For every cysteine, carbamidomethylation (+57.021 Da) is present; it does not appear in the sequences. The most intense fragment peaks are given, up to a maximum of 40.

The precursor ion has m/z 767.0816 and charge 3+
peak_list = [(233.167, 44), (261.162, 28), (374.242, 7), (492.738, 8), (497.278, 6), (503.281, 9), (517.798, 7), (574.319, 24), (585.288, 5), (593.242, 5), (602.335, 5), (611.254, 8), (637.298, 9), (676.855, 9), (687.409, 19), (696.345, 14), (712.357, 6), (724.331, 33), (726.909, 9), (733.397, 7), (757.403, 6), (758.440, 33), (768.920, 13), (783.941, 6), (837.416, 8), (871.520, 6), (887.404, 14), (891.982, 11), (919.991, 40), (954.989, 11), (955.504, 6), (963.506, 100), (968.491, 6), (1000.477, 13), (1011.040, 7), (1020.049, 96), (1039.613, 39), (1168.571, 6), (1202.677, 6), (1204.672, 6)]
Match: FILSGGGTGGHIYPAIAIANELK
Confidence: high, 95%
Alternative assignments: none in contention
Elemental formula: C106H167N27O30; Observed mass: 2298.223 Da
Labelled peaks:
503.281  y4
574.319  y5
687.409  y6
758.440  y7
871.520  y8
1039.613  y10
1202.677  y11
726.909  y13^2
783.941  y15^2
919.991  y19^2
963.506  y20^2
1020.049  y21^2
261.162  b2
374.242  b3
954.989  y20-17^2
1011.040  y21-18^2
233.167  a2

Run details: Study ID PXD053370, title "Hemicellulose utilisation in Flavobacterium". Sample origin: Flavobacterium sp. F52. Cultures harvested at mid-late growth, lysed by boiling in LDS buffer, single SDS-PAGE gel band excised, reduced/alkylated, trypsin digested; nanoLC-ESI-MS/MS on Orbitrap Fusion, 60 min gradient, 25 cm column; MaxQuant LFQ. The digestion used trypsin. Mass spectrometer: Orbitrap Fusion.